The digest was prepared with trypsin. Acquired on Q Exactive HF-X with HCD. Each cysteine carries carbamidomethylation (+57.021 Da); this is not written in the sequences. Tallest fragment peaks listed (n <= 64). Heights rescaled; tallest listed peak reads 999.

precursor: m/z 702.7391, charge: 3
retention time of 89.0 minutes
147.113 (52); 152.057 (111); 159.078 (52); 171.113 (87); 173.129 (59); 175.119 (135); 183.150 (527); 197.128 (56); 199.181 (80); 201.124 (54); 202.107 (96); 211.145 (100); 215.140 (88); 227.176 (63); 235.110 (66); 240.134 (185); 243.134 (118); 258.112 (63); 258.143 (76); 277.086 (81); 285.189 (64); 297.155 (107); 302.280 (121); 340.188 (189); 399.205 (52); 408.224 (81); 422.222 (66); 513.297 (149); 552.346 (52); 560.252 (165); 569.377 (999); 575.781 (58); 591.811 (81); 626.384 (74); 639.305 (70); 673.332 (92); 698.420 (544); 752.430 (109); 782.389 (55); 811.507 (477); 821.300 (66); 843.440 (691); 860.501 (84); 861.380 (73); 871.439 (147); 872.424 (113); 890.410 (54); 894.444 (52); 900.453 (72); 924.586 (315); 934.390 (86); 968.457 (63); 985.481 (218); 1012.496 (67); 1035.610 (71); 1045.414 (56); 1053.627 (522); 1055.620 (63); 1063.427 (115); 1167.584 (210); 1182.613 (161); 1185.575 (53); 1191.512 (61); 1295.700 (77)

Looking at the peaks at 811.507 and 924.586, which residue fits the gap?
Spacing 113.079 -> leucine or isoleucine (L/I), residue mass 113.084.

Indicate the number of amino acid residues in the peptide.
Residues: 19.

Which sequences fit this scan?
- GLIKVN(deam)GCPIELLEPAILR: 95%

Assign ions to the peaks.
171.113	b2
175.119	y1
183.150	internal PI-CO
199.181	internal LI-CO
211.145	internal PI
215.140	internal IE-CO
227.176	internal LI
243.134	internal IE
285.189	y5^2
340.188	internal PIE
422.222	b8^2
552.346	y5-NH3
569.377	y5
591.811	b11^2
626.384	b6
698.420	y6
811.507	y7
843.440	b8
924.586	y8
1035.610	y9-H2O
1053.627	y9
1182.613	b11
1295.700	b12

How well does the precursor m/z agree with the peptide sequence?
Theoretical m/z = 702.7379, thus error = +1.7 ppm.

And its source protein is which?
40S ribosomal protein S16 (Esi_0188_0002, D7FPA4), residues 30 to 48.

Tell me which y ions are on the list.
y1, y5, y6, y7, y8 and y9.

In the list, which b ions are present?
b2, b6, b8, b11 and b12.